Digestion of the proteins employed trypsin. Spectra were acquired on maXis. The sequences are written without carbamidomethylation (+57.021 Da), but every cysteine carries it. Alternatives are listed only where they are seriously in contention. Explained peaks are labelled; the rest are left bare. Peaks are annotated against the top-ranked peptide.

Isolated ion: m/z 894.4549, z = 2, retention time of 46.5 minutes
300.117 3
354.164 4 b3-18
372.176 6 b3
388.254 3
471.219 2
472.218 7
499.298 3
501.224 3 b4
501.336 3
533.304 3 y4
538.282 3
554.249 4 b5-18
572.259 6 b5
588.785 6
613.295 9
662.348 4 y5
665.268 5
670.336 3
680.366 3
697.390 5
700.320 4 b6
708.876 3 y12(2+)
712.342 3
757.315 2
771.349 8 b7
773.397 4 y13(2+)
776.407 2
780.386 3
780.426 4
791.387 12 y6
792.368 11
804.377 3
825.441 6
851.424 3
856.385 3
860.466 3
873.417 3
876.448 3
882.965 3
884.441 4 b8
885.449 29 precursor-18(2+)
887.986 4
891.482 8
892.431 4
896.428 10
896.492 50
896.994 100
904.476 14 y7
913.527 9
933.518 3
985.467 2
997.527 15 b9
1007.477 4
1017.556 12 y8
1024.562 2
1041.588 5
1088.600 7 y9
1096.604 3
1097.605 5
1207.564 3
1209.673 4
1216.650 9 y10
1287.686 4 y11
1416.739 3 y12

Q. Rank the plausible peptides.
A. ELEEAQALLEETEKR
Match probability: 0.99

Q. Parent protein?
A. Eukaryotic translation initiation factor 3 subunit A (TIF3A1, Q9LD55), residues 628 to 642 (not unique: other genes encoding it, 3).

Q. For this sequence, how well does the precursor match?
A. That is an error of +0.2 ppm, since the calculated m/z is 894.4547.

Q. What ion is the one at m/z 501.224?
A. m/z: 501.224 | Ion: b4 | Description: the first 4 residues (ELEE), charge 1+